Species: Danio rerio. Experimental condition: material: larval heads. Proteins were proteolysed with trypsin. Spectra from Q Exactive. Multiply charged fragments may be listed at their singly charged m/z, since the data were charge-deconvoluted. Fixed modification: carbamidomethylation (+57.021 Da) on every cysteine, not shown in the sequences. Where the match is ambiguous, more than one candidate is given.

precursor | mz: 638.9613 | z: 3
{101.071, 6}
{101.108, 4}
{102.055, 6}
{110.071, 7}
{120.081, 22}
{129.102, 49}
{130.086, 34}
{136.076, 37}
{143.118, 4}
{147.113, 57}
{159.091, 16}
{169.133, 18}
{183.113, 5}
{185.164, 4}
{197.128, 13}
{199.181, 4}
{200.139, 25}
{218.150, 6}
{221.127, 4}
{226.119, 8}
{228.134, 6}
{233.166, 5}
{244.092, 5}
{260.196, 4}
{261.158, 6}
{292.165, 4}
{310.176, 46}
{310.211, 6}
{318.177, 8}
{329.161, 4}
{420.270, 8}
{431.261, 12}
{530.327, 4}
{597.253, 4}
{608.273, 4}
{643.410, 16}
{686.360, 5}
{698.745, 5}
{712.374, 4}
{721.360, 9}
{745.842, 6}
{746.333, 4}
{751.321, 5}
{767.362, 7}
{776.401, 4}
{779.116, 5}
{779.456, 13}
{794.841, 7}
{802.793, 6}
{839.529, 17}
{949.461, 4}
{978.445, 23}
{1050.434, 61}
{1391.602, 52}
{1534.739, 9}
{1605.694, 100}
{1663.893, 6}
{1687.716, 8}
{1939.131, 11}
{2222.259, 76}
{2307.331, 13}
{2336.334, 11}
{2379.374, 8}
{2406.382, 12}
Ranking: unidentified
Measured neutral mass: 1913.862 Da